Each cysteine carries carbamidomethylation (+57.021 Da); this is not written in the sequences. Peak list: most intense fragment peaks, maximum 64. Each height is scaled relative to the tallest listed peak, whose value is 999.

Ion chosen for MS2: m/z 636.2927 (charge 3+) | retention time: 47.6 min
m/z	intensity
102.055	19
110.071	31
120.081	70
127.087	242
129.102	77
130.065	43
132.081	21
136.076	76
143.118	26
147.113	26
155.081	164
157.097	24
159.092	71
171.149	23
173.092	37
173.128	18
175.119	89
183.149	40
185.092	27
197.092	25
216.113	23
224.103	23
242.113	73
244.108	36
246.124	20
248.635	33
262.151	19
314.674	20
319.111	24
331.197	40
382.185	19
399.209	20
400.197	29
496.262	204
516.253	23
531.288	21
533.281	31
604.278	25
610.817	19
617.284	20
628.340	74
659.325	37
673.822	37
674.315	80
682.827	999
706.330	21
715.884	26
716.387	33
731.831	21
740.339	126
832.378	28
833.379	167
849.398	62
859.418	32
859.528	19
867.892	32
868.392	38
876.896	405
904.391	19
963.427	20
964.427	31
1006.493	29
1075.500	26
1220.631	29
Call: GPSWDPFRDW(kyn)YPHSR [90%]
Molecular formula: C88H115N25O24
Monoisotopic mass: 1905.8547 Da
Protein match: Heat shock protein beta-1 (HSPB1, P04792)
Residues whose order the peaks leave open: P6-R8
Assigned peaks: y10^2 at 682.827, y13^2 at 876.896, a2 at 127.087, y4 at 496.262, y12^2 at 833.379, b2 at 155.081, y11^2 at 740.339, y1 at 175.119, y10-NH3^2 at 674.315, Y immonium at 136.076, b3 at 242.113, W immonium at 159.092, F immonium at 120.081, y6 at 849.398, y13-H2O^2 M+1 at 868.392, y5 at 659.325, y10-H2O^2 at 673.822, y4^2 at 248.635, y13-H2O^2 at 867.892, H immonium at 110.071, y7 at 964.427, y6-NH3 at 832.378, internal PS at 185.092, internal PS-CO at 157.097, internal DPFR at 516.253, b3-H2O at 224.103, y11-NH3^2 at 731.831, internal PFRDW(kyn) at 706.330, y3 at 399.209, y14^3 at 617.284, y3-NH3 at 382.185, y2 at 262.151

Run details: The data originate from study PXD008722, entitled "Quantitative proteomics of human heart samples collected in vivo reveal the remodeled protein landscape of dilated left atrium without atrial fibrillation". Derived from Homo sapiens. Conditions of this sample: material: right atrium biopsy; clinical group: mitral valve regurgitation; fraction: 5. Digested with trypsin. Fragmentation by HCD; spectra measured on Q Exactive.